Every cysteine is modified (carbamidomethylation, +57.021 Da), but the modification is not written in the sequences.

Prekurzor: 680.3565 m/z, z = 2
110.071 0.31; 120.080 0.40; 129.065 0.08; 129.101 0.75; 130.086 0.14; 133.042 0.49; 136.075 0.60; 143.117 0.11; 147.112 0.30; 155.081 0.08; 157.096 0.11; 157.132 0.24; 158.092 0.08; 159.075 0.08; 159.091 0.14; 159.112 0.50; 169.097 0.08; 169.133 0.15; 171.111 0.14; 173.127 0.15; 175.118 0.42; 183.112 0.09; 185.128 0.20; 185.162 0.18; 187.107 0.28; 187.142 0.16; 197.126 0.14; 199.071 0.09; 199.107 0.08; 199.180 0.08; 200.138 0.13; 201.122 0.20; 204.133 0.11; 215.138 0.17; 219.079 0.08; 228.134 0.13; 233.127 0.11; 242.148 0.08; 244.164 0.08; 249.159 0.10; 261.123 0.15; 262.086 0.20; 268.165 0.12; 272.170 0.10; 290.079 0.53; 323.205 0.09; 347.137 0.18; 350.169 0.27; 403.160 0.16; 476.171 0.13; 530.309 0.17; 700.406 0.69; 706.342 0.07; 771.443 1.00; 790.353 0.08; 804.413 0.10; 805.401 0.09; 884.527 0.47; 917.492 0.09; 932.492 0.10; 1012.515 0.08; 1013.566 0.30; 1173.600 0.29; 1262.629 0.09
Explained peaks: 133.042 is imm. C(cam); 158.092 is y1-NH3; 159.112 is a2; 169.097 is b2-H2O; 175.118 is y1; 187.107 is b2; 242.148 is int. IAG; 347.137 is b3; 403.160 is int. CEI; 700.406 is y6; 771.443 is y7; 884.527 is y8; 1013.566 is y9; 1173.600 is y10
What it could be:
1) SVCEIAGIQNIR 99%
Monoisotopic mass: 1358.6976 Da | Explained intensity: 38% | Order taken from the database: S1-V2, G7-I11

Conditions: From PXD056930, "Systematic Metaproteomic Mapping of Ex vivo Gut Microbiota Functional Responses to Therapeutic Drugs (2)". Sample details: organism: human gut metagenome; material: feces (ex vivo cultured gut microbiota). The proteins were cleaved with trypsin. Instrument = Orbitrap Exploris 480; fragmentation = HCD.